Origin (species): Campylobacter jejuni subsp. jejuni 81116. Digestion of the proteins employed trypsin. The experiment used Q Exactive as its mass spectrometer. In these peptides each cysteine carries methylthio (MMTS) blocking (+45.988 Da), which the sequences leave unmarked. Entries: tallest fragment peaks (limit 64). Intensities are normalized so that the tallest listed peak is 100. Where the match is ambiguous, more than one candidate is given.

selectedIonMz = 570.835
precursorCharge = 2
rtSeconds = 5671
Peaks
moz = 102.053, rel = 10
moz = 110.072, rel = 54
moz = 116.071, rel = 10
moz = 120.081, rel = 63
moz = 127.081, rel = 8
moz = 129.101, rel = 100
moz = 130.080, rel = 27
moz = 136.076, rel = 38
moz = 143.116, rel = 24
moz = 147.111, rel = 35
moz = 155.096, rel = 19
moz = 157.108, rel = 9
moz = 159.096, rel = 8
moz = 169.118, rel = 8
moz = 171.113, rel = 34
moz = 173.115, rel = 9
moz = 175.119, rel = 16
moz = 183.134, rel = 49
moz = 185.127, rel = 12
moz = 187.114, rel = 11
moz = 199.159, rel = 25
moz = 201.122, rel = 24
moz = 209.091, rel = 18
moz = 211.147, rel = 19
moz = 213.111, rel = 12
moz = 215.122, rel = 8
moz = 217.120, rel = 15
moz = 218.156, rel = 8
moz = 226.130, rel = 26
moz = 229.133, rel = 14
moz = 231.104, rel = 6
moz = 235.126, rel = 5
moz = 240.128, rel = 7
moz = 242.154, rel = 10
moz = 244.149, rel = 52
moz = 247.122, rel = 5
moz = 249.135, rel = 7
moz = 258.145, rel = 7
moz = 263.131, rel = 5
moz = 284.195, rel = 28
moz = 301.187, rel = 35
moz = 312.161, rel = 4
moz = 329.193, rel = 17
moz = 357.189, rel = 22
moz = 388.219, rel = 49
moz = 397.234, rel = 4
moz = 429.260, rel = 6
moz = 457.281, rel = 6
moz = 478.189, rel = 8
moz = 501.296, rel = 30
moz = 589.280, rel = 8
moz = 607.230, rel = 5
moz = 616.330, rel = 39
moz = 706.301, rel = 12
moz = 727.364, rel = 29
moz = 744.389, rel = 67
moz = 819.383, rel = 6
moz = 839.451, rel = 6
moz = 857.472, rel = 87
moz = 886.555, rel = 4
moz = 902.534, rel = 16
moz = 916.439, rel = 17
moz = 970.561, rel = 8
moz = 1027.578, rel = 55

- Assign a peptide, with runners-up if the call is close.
  IGILQDISGPK
Confidence in the match: confident, 99%

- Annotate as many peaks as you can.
  129.101 [y(1)-H2O], 143.116 [a(2)], 147.111 [y(1)], 171.113 [b(2)], 258.145 [internal ISG], 284.195 [b(3)], 301.187 [y(3)], 388.219 [y(4)], 616.330 [y(6)], 727.364 [y(7)-NH3], 744.389 [y(7)], 857.472 [y(8)], 970.561 [y(9)], 1027.578 [y(10)]

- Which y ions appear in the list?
  y1, y3, y4, y6, y7, y8, y9 and y10.